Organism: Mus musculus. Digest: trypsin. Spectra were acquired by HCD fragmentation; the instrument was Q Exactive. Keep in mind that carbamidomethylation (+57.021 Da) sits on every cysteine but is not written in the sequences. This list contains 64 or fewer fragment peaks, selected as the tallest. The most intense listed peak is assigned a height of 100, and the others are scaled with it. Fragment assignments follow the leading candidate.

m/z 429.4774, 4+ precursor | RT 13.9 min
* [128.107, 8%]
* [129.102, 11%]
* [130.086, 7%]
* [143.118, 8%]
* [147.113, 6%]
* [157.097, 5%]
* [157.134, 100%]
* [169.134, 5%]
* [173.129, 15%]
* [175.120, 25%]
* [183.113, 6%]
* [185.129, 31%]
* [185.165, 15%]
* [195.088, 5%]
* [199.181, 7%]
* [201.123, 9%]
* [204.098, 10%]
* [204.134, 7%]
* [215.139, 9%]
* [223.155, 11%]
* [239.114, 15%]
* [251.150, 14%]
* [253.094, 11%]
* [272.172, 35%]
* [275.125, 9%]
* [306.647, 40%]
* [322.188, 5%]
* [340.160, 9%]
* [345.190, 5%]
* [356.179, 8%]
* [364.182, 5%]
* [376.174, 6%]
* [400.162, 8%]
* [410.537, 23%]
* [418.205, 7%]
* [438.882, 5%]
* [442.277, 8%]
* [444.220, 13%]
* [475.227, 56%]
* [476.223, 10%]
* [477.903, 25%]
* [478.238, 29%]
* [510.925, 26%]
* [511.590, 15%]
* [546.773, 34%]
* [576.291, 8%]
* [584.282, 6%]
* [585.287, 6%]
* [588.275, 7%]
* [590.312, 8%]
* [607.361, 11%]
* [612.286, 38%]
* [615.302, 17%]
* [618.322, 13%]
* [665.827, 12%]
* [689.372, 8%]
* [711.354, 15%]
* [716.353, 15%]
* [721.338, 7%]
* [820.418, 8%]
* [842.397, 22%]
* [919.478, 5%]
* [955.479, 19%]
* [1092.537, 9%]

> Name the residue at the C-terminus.
R, that is, arginine.

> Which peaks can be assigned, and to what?
175.12 [y1 +R], 418.21 [y3 +NE], 475.23 [y4 +G], 612.29 [y5 +H], 306.65 [y5^2+], 711.35 [y6 +V], 356.18 [y6^2+], 842.40 [y7 +M], 955.48 [y8 +L], 1092.54 [y9 +H], 546.77 [y9^2+], 615.30 [y10^2+ +H], 410.54 [y10^3+], 665.83 [y11^2+ +T], 444.22 [y11^3+], 716.35 [y12^2+ +T], 477.90 [y12^3+], 510.93 [y13^3+ +V], 185.13 [b2 +AL], 157.13 [a2], 173.13 [internal VT-CO], 183.11 [internal VT-H2O], 195.09 [internal HG], 201.12 [internal VT], 223.16 [internal HL-CO], 239.11 [internal TH], 251.15 [internal HL], 275.13 [internal HH], 340.16 [internal TTH], 376.17 [internal THH], 478.24 [y12^3+ iso1]

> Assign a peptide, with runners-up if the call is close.
- ALVTTHHLMVHGNER	near certain, 99%

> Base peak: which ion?
Peak at m/z 157.134, assigned a2: the first 2 residues (AL), charge 1+, minus CO.

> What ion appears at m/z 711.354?
The ion at m/z 711.354 is y6, corresponding to the last 6 residues (VHGNER), charge 1+.

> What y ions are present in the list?
y1, y3, y4, y5, y6, y7, y8, y9, y10, y11, y12 and y13.